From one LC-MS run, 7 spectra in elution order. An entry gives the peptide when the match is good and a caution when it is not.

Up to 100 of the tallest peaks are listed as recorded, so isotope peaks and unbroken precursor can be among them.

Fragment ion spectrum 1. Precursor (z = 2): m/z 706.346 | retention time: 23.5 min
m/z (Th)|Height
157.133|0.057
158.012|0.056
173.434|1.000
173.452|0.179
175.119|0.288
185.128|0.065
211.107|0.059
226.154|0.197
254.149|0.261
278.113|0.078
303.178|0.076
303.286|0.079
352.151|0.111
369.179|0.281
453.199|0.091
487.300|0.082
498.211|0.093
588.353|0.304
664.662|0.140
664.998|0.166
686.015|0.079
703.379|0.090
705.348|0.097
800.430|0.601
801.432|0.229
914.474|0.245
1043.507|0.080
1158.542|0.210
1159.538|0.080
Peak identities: [(175.119, "y1 +R"), (303.178, "y2 +Q"), (487.300, "y4 +AI"), (588.353, "y5 +T"), (703.379, "y6 +D"), (800.430, "y7 +P"), (914.474, "y8 +N"), (1043.507, "y9 +E"), (1158.542, "y10 +D"), (254.149, "b2 +[Delta:H(2)C(2)]-IN"), (369.179, "b3 +D"), (498.211, "b4 +E"), (352.151, "b3-NH3"), (226.154, "a2"), (157.133, "int(AI-CO)"), (185.128, "int(AI)"), (801.432, "y7+i"), (1159.538, "y10+i")]
Match: [Delta:H(2)C(2)]-INDENPDTAIQR, 80%

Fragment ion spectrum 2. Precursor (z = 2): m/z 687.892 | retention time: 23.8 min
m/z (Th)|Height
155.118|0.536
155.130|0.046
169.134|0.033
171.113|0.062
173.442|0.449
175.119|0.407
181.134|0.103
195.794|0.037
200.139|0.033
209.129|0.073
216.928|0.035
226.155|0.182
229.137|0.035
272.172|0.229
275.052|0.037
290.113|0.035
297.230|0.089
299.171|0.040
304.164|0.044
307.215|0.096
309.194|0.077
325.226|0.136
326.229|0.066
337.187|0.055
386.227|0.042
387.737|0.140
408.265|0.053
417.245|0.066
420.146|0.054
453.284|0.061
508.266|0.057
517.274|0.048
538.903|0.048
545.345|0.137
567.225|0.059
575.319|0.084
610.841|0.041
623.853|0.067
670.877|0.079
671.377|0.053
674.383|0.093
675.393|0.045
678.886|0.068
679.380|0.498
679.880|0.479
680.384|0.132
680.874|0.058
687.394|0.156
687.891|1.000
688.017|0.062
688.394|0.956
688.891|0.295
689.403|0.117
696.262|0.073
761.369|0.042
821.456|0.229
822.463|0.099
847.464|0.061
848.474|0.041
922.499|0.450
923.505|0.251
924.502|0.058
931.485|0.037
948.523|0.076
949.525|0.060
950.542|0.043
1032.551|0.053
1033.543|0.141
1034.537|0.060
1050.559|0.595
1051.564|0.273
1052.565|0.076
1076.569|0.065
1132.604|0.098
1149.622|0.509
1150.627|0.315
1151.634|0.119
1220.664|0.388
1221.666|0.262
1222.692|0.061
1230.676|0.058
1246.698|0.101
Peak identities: [(175.119, "y1 +R"), (304.164, "y2 +E"), (417.245, "y3 +L"), (545.345, "y4 +K"), (674.383, "y5 +E"), (821.456, "y6 +F"), (922.499, "y7 +T"), (1050.559, "y8 +Q"), (1149.622, "y9 +V"), (575.319, "y9(2+)"), (1220.664, "y10 +A"), (610.841, "y10(2+)"), (155.118, "b1 +[Delta:H(2)C(2)]-K"), (226.155, "b2 +A"), (325.226, "b3 +V"), (453.284, "b4 +Q"), (1032.551, "y8-H2O"), (1033.543, "y8-NH3"), (517.274, "y8-NH3(2+)"), (1132.604, "y9-NH3"), (209.129, "b2-NH3"), (307.215, "b3-H2O"), (297.230, "a3"), (678.886, "parent-H2O(2+)"), (679.380, "parent-NH3(2+)"), (687.891, "parent(2+)"), (171.113, "int(AV)"), (299.171, "int(AVQ)"), (326.229, "b3+i"), (675.393, "y5+i"), (679.880, "parent-NH3(2+)+i"), (680.384, "parent-NH3(2+)+2i"), (688.394, "parent(2+)+i"), (688.891, "parent(2+)+2i"), (822.463, "y6+i"), (923.505, "y7+i"), (924.502, "y7+2i"), (1034.537, "y8-NH3+i"), (1051.564, "y8+i"), (1052.565, "y8+2i"), (1150.627, "y9+i"), (1151.634, "y9+2i"), (1221.666, "y10+i")]
Match: [Delta:H(2)C(2)]-KAVQTFEKLER, 90%

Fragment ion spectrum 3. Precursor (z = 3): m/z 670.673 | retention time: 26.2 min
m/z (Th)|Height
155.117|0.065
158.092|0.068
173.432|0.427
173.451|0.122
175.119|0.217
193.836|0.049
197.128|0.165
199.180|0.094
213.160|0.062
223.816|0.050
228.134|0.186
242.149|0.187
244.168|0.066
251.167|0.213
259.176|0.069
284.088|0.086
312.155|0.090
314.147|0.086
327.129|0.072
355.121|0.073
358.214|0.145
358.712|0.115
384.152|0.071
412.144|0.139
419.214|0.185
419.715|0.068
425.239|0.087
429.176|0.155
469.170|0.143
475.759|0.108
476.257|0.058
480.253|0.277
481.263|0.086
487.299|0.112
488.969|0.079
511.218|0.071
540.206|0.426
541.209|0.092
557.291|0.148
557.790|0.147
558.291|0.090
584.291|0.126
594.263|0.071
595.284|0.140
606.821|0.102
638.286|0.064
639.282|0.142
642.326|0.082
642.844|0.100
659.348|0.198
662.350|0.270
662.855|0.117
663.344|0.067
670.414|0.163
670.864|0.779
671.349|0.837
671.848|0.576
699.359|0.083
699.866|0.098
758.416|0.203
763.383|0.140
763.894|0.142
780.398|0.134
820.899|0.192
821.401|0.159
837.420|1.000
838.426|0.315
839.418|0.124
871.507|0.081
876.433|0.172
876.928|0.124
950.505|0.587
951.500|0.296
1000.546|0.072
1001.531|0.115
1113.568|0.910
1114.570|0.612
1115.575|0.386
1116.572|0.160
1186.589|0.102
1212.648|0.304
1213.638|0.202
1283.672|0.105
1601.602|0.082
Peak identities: [(175.119, "y1 +R"), (480.253, "y4 +FSA"), (595.284, "y5 +D"), (780.398, "y7 +GK"), (837.420, "y8 +G"), (419.214, "y8(2+)"), (950.505, "y9 +L"), (475.759, "y9(2+)"), (1113.568, "y10 +Y"), (557.291, "y10(2+)"), (1212.648, "y11 +V"), (606.821, "y11(2+)"), (1283.672, "y12 +A"), (699.359, "y13(2+) +N"), (763.383, "y15(2+) +GA"), (820.899, "y16(2+) +N[Deamidated]"), (242.149, "b3 +AAV"), (839.418, "b17(2+)"), (158.092, "y1-NH3"), (876.433, "y17-NH3(2+)"), (228.134, "int(VQ)"), (314.147, "int(GANA)"), (419.715, "y8(2+)+i"), (476.257, "y9(2+)+i"), (557.790, "y10(2+)+i"), (558.291, "y10(2+)+2i"), (699.866, "y13(2+)+i"), (821.401, "y16(2+)+i"), (838.426, "y8+i"), (876.928, "y17-NH3(2+)+i"), (951.500, "y9+i"), (1114.570, "y10+i"), (1115.575, "y10+2i"), (1116.572, "y10+3i")]
Match: AAVQN[Deamidated]GANAVYLGGKDFSAR, 90%

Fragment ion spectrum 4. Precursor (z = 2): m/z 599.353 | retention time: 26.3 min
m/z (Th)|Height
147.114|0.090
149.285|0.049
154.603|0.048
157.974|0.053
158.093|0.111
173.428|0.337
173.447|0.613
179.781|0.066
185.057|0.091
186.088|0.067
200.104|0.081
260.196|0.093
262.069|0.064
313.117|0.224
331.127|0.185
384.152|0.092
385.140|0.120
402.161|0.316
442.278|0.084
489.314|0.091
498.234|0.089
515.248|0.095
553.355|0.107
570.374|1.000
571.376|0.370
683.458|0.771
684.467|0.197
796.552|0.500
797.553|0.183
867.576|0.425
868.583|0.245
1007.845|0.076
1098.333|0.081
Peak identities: [(147.114, "y1 +K"), (570.374, "y5"), (683.458, "y6 +L"), (796.552, "y7 +I"), (867.576, "y8 +A"), (331.127, "b3 +N[Deamidated]SQ"), (402.161, "b4 +A"), (515.248, "b5 +I"), (553.355, "y5-NH3"), (185.057, "b2-H2O"), (313.117, "b3-H2O"), (384.152, "b4-H2O"), (385.140, "b4-NH3"), (200.104, "int(QA)"), (571.376, "y5+i"), (684.467, "y6+i"), (797.553, "y7+i"), (868.583, "y8+i")]
Match: N[Deamidated]SQAILPLRGK, 90%; or NSQ[Deamidated]AILPLRGK, 5%
Localization is not certain.

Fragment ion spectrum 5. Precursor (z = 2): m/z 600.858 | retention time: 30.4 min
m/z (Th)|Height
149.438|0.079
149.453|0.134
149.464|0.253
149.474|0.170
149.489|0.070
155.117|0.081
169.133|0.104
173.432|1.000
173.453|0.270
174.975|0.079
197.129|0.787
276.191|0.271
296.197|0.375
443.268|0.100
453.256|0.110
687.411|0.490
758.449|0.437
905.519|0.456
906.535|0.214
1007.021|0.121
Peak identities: [(687.411, "y6"), (758.449, "y7 +A"), (905.519, "y8 +F"), (453.256, "y8(2+)"), (197.129, "b2 +[Delta:H(2)C(2)]-LG"), (296.197, "b3 +V"), (443.268, "b4 +F"), (169.133, "a2")]
Match: [Delta:H(2)C(2)]-LGVFAGIDKVR, 35%

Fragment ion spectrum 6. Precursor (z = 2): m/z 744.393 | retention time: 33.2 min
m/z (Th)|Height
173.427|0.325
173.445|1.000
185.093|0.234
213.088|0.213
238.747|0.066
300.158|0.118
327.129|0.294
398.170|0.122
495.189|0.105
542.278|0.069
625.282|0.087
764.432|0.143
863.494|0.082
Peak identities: [(764.432, "y6"), (863.494, "y7 +V"), (213.088, "b2 +[Delta:H(2)C(2)]-DA"), (327.129, "b3 +N"), (398.170, "b4 +A"), (625.282, "b6 +NI"), (495.189, "b5-NH3"), (185.093, "a2")]
Match: [Delta:H(2)C(2)]-DANANIVLNNLYK, 40%

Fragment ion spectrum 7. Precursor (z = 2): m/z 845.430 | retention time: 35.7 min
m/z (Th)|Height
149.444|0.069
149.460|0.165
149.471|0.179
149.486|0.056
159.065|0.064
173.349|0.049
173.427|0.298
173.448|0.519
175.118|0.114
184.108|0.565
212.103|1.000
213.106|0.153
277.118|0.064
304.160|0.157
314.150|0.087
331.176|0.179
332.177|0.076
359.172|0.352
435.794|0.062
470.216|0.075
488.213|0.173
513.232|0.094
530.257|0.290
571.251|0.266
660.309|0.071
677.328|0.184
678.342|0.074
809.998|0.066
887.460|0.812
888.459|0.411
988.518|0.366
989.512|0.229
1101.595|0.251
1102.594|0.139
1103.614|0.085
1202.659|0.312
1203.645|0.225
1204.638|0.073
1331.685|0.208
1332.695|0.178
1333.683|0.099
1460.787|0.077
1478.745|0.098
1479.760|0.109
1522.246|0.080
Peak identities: [(175.118, "y1 +R"), (304.160, "y2 +E"), (530.257, "y4 +PE"), (677.328, "y5 +F"), (887.460, "y7 +PI"), (988.518, "y8 +T"), (1101.595, "y9 +L"), (1202.659, "y10 +T"), (1331.685, "y11 +E"), (1478.745, "y12 +F"), (212.103, "b2 +[Delta:H(2)C(2)]-NA"), (359.172, "b3 +F"), (488.213, "b4 +E"), (513.232, "y4-NH3"), (660.309, "y5-NH3"), (571.251, "b5-H2O"), (184.108, "a2"), (331.176, "a3"), (277.118, "int(FE)"), (213.106, "b2+i"), (332.177, "a3+i"), (888.459, "y7+i"), (1102.594, "y9+i"), (1332.695, "y11+i"), (1479.760, "y12+i")]
Match: [Delta:H(2)C(2)]-NAFETLTPIFPEER, 90%

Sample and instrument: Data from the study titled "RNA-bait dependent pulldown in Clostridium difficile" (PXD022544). The sample derives from Clostridioides difficile 630. RNA-binding proteins of Clostridium difficile strain 630 were captured from cell lysate with biotinylated bait RNAs on streptavidin beads and identified by mass spectrometry. Experimental condition: strain: 630; material: cell lysate; extract: RNA-bait pull-down eluate (streptavidin beads). The protease used was trypsin. The fragmentation method was HCD, and the measurements were made on Orbitrap Fusion.